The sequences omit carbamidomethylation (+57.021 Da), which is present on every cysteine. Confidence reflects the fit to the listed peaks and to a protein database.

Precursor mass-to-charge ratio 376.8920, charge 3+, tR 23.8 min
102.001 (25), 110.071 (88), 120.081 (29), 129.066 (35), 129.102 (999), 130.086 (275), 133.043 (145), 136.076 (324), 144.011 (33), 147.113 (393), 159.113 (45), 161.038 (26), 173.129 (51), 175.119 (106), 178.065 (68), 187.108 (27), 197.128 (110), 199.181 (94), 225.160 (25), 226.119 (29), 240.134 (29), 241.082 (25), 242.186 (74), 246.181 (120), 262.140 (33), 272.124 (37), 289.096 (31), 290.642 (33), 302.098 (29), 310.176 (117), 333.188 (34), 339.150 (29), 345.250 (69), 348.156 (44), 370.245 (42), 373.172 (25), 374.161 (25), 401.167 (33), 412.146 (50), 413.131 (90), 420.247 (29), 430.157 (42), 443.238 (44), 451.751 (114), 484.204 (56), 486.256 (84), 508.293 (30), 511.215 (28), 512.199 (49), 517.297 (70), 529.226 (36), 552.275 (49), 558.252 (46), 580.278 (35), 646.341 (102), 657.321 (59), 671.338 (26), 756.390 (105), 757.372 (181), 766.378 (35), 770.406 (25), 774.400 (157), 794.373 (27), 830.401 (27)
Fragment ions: y1 +K (147.113); y2 +V (246.181); y3 +V (345.250); y3(2+) (173.129); y5 +GD (517.297); y6 +E (646.341); y7 +Q (774.400); y8(2+) +K (451.751); y9(2+) +L (508.293); y1-H2O (129.102); y1-NH3 (130.086); y7-H2O (756.390); y7-NH3 (757.372); y8-NH3(2+) (443.238); a2 (199.181); internal GDV (272.124); internal EGD (302.098); internal LKQ (370.245); internal EGDV (401.167); internal QEGD (430.157)
Sequence: ILKQEGDVVK
Posterior probability: 99%
Mods: none
Precursor mass error: -0.8 ppm
Bond coverage: 8 of 9
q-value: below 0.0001
From protein: ABC transporter membrane fusion protein, PltH-like (SMUL_1320, A0AA86AN96)
Position in protein: 52-61
Species: Sulfurospirillum multivorans
Observed mass: 1127.654 Da

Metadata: Organisms in this study: Sulfurospirillum multivorans and Sulfurospirillum cavolei NBRC 109482. Recorded for this sample: material: cells; extract: crude extract, short SDS gel cleanup. The protein sample was treated with trypsin for digestion. Note that the data were acquired on Orbitrap Fusion with HCD fragmentation.